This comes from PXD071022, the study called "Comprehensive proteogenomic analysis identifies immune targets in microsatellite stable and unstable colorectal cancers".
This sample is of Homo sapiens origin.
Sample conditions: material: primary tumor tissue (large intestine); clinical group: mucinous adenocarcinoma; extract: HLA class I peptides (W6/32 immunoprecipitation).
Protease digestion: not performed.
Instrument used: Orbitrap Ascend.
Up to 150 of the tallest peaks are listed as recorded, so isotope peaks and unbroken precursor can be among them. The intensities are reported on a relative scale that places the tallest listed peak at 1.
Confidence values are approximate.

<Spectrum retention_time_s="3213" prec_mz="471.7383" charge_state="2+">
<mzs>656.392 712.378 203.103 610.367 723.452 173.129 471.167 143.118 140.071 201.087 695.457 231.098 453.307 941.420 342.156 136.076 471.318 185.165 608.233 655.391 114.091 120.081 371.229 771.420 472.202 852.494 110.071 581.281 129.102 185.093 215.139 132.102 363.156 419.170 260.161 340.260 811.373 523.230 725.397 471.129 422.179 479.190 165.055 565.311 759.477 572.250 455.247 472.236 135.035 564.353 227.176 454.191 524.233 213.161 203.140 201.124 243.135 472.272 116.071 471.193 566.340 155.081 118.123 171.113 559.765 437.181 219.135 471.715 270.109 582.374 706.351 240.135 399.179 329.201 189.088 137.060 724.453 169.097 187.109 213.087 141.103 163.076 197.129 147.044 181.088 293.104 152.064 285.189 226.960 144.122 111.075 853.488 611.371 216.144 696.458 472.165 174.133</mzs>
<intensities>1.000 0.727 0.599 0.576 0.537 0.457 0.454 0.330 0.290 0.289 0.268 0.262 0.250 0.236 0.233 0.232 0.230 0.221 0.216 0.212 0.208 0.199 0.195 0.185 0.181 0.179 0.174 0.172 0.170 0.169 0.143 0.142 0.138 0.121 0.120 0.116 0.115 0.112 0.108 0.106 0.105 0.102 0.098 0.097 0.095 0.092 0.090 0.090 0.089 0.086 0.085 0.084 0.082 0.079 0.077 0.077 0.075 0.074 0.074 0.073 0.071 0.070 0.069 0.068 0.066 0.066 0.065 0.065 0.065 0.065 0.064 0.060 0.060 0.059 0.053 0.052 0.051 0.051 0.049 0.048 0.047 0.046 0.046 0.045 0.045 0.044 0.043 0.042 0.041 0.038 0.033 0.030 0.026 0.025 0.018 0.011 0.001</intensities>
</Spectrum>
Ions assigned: H immonium 110.071, H immonium 13C 111.075, y1-18 114.091, F immonium 120.081, y1 132.102, a2 203.103, y2 203.140, b2-18 213.087, b2 231.098, int PAA 240.135, int FGH 342.156, y4 371.229, y6 565.311, b5 572.250, y7 712.378, b8 811.373
Hits:
- TEFGHPAAI, 99%
Monoisotopic mass: 941.4607 Da
Precursor mass error: +1.4 ppm
Share of listed intensity explained: 23%
Bonds covered: 5 of 8
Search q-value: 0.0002
From protein: WD repeat-containing protein WRAP73 (WRAP73, Q9P2S5)
Protein positions: 259-267
Protein's organism: Homo sapiens
Order not shown by the fragments: T1-E2, G4-H5, P6-A7